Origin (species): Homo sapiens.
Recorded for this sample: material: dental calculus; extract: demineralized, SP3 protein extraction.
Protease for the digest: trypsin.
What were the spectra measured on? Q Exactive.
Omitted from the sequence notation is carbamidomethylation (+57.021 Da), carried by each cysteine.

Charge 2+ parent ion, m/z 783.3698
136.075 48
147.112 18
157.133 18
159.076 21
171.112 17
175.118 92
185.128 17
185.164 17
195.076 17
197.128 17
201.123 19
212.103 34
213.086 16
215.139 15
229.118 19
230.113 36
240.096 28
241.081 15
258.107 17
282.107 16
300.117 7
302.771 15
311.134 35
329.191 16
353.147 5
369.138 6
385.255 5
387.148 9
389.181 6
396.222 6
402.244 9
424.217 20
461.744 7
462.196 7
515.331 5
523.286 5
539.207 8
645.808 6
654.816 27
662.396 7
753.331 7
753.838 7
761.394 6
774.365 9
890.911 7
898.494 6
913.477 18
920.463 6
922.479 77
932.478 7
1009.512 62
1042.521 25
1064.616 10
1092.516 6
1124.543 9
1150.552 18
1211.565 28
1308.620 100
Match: QEPSDSP[+15.9949]M[+15.9949]FIINR
Confidence: 0.90
Modified residues: oxidation on P7 and oxidation on M8; Calculated mass: 1564.7192 Da; Intensity explained: 52%; Bonds covered: 9 of 12; From protein: Desmoglein-1 (DSG1, Q02413); Taxon: Homo sapiens; Order not shown by the fragments: Q1-E2, P7-M8, I11-N12
Labelled peaks: y1 175.118, a2 230.113, b2-H2O 240.096, b2-NH3 241.081, b2 258.107, int. PSD-H2O 282.107, int. PSD 300.117, int. PSDS 387.148, y3 402.244, y7++ 461.744, y4 515.331, b5-H2O 539.207, y11-H2O++ 645.808, y11++ 654.816, y5 662.396, p-H2O++ 774.365, y7 922.479, y8 1009.512, y9 1124.543, y10 1211.565, y11 1308.620